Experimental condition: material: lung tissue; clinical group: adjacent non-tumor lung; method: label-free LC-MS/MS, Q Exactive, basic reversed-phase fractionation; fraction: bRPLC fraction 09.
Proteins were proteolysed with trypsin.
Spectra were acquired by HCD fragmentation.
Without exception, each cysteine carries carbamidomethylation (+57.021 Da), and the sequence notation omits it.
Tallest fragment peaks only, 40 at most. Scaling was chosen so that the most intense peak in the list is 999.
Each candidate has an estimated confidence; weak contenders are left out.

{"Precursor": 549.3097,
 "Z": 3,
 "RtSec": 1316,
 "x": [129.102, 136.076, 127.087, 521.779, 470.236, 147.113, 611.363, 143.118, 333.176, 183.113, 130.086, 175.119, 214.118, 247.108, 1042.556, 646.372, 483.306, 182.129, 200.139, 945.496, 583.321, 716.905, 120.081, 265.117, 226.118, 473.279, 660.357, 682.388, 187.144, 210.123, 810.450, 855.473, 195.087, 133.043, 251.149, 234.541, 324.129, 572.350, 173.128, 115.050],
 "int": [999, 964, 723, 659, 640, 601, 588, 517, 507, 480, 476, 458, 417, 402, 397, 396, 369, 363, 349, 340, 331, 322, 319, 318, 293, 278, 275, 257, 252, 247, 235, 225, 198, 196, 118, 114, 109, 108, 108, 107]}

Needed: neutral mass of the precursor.
From (m/z − 1.00728) × 3 we get 1644.907 Da.

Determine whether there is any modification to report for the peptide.
Yes. On the peptide: carbamylation on the N-terminus.

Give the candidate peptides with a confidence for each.
[+43.0058]-GLLRQPQQVIHGEK, 0.99

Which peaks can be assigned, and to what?
mz,ion
147.113,y(1)
333.176,y(3)
470.236,y(4)
583.321,y(5)
682.388,y(6)
810.450,y(7)
660.357,y(11)++
716.905,y(12)++
214.118,b(2)
483.306,b(4)
611.363,b(5)
129.102,y(1)-H2O
130.086,y(1)-NH3
324.129,internal HGE

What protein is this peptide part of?
Integrin alpha-3 (ITGA3, P26006), residues 408 to 421.